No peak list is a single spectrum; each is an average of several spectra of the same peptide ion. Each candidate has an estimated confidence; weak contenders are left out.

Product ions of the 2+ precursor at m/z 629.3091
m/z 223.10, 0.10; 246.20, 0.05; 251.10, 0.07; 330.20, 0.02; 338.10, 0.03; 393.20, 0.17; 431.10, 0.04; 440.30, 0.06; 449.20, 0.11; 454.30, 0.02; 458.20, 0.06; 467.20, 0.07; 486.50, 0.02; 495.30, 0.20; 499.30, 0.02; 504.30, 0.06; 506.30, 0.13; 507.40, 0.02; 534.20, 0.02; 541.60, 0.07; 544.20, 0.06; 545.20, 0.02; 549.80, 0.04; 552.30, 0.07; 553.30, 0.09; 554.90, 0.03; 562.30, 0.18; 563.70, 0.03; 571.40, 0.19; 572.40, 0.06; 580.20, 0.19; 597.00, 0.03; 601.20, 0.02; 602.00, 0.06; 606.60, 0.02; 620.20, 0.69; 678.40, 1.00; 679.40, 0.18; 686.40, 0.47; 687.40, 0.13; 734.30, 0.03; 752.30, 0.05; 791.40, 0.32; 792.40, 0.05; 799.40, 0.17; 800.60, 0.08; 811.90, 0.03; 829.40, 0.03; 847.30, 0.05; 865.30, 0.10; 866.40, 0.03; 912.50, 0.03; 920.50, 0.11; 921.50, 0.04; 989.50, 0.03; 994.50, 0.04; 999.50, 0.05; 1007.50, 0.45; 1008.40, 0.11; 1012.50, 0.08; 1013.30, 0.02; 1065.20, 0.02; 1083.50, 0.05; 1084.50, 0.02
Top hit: SYSEIGDLFAR (0.99)
Modified residues: none
Monoisotopic mass: 1256.6037 Da
Explained intensity: 71%
Peak identities:
| m/z | ion |
|---|---|
| 246.20 | y_2 +AR |
| 393.20 | y_3 +F |
| 506.30 | y_4 +L |
| 678.40 | y_6 +GD |
| 791.40 | y_7 +I |
| 920.50 | y_8 +E |
| 1007.50 | y_9 +S |
| 504.30 | y_9^2 |
| 251.10 | b_2 +SY |
| 338.10 | b_3 +S |
| 467.20 | b_4 +E |
| 580.20 | b_5 +I |
| 752.30 | b_7 +GD |
| 865.30 | b_8 +L |
| 1012.50 | b_9 +F |
| 1083.50 | b_10 +A |
| 989.50 | y_9-H2O |
| 495.30 | y_9-H2O^2 |
| 449.20 | b_4-H2O |
| 562.30 | b_5-H2O |
| 734.30 | b_7-H2O |
| 847.30 | b_8-H2O |
| 994.50 | b_9-H2O |
| 223.10 | a_2 |
| 552.30 | a_5 |
| 620.20 | prec-H2O^2 |
| 507.40 | y_4+i |
| 679.40 | y_6+i |
| 792.40 | y_7+i |
| 866.40 | b_8+i |
| 921.50 | y_8+i |
| 1008.40 | y_9+i |
| 1084.50 | b_10+i |

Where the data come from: The sample material stems from Schizosaccharomyces pombe. Spectra were acquired by CID fragmentation. Low-resolution MS/MS; allow 0.5 m/z on fragment masses.